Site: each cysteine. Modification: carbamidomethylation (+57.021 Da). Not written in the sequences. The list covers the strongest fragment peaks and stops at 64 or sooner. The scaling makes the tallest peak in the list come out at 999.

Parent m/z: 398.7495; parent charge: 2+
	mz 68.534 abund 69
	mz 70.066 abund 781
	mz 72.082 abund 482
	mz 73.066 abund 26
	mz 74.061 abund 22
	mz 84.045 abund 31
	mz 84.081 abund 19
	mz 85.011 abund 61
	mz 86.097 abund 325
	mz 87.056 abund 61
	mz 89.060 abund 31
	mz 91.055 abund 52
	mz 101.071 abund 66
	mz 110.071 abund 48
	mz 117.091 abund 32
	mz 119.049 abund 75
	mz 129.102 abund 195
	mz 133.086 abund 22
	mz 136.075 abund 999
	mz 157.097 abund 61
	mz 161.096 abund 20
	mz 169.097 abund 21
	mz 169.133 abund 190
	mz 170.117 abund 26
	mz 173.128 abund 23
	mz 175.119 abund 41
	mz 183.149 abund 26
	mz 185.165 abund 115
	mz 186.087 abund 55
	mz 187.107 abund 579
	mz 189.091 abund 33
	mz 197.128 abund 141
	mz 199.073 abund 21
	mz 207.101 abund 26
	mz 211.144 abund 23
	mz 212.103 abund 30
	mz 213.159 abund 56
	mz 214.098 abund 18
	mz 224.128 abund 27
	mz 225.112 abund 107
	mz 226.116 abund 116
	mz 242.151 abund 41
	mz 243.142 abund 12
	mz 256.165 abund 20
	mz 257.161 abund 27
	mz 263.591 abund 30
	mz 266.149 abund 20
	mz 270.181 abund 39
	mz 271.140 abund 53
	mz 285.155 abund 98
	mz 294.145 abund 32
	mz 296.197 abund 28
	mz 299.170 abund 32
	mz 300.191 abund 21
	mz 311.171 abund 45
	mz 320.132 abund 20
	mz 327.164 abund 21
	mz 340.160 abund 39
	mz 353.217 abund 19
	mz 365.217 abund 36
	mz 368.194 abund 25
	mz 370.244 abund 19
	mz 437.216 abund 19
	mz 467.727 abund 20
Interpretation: no peptide assigned

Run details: The sample analysed here came from Homo sapiens. Digestion protease: trypsin. Instrument: Q Exactive; fragmentation: HCD.